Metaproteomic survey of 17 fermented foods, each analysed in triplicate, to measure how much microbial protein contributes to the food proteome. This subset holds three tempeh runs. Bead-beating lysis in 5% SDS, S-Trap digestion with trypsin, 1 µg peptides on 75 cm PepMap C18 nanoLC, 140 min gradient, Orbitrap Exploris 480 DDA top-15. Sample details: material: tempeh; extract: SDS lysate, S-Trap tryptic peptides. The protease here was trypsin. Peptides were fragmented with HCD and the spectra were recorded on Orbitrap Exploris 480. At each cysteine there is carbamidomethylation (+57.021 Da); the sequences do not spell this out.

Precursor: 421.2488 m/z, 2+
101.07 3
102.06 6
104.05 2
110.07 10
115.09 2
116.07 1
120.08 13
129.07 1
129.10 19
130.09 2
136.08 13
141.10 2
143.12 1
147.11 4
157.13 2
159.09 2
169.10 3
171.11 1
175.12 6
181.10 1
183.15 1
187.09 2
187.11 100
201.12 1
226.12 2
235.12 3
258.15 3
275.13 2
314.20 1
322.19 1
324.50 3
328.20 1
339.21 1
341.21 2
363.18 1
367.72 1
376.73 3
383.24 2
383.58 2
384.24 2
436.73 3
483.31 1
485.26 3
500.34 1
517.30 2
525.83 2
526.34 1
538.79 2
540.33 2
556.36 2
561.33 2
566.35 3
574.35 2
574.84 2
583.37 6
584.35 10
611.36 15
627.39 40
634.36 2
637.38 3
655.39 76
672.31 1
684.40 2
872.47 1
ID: GGLRVTAPA [very strong]
Modifications: none
Elemental formula: C36H64N12O11
Intensity explained: 61%
Backbone bonds with an ion: 5 of 8
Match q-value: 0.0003
Stretches of unproven order: G1-R4
Peak labels: internal GL-CO = 143.12, y2-H2O = 169.10, internal GL = 171.11, y2 = 187.11, internal VT = 201.12, y3 = 258.15, b7^2+ = 328.20, b8-H2O^2+ = 367.72, b8^2+ = 376.73, b4 = 384.24, b5 = 483.31, a6 = 556.36, b6-H2O = 566.35, b6 = 584.35, a7 = 627.39, b7-H2O = 637.38, b7 = 655.39